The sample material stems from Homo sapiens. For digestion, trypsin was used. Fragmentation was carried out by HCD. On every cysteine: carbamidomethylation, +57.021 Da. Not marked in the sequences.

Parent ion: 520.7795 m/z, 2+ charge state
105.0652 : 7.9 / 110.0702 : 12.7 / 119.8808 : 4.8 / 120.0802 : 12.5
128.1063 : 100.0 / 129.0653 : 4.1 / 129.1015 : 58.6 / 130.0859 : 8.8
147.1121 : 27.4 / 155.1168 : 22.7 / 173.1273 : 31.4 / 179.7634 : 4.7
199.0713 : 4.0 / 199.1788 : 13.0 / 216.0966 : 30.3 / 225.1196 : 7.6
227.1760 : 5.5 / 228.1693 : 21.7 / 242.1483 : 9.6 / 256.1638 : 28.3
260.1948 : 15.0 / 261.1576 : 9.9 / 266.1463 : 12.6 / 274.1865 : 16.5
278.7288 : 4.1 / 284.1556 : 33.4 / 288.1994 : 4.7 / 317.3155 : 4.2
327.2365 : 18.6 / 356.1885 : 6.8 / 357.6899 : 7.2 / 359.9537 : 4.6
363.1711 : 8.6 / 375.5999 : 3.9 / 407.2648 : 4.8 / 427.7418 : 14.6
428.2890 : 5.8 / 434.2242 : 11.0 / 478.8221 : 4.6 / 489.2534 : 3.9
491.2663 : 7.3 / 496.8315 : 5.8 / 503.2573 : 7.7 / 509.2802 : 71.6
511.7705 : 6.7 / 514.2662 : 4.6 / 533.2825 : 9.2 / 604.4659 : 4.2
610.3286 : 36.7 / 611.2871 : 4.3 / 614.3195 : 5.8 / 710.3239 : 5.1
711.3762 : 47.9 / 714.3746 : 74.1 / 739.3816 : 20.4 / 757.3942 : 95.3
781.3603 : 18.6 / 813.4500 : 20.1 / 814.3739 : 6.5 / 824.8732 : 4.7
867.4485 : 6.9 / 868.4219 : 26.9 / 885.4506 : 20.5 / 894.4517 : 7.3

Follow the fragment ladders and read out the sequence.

Precursor m/z = 520.7795, charge = 2+, neutral mass = 1039.544 Da.

Here is the y series, read from the C-terminus and starting from water plus a proton (19.018):
y1 147.1121: +128.0943 = K
y ion 509.2802: +362.1681 = a gap that this step does not resolve
y ion 610.3286: +101.0484 = T
y ion 885.4506: +275.1220 = a gap that could be F + Q, or K + M(+15.99)
Intact peptide (MH+) less the final y ion: 155.10 = L/I with the terminal +42.01

The b ions, taken from the N-terminus, build up from a proton (1.007):
b2 284.1556: +283.1483 = a gap that could be P + W
b ion 757.3942: +473.2386 = a gap that this step does not resolve
b ion 894.4517: +137.0575 = H
The last b ion falls 128.09 short of MH+ minus water, which corresponds to K

Between the cleavages of b 284.1556 and y 885.4506, by the precursor mass: 128.05 = Q
Between the cleavages of b 284.1556 and y 610.3286, by the precursor mass: 147.07 = F
Between the cleavages of b 757.3942 and y 509.2802, by the precursor mass: 225.12 = a gap that could be P + Q

What the steps support is (+42.01)-LQFT(225.12 Da)HK; they leave the rest open. Read L as L or I.

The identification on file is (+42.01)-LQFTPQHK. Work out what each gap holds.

Gap 225.12 -> PQ (225.111)
Peptide mass: 1039.545 Da (calculated).

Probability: 0.99
Assignments:
* 110.0702 = Imm-H
* 120.0802 = Imm-F
* 128.1063 = a1
* 129.1015 = y1-H2O
* 130.0859 = y1-NH3
* 147.1121 = y1
* 256.1638 = a2
* 266.1463 = b2-H2O
* 284.1556 = b2
* 434.2242 = y7-H2O^2
* 491.2663 = y4-H2O
* 509.2802 = y4
* 511.7705 = precursor-H2O^2
* 514.2662 = b4-H2O
* 610.3286 = y5
* 739.3816 = b6-H2O
* 757.3942 = b6
* 867.4485 = y7-H2O
* 868.4219 = y7-NH3
* 885.4506 = y7
* 894.4517 = b7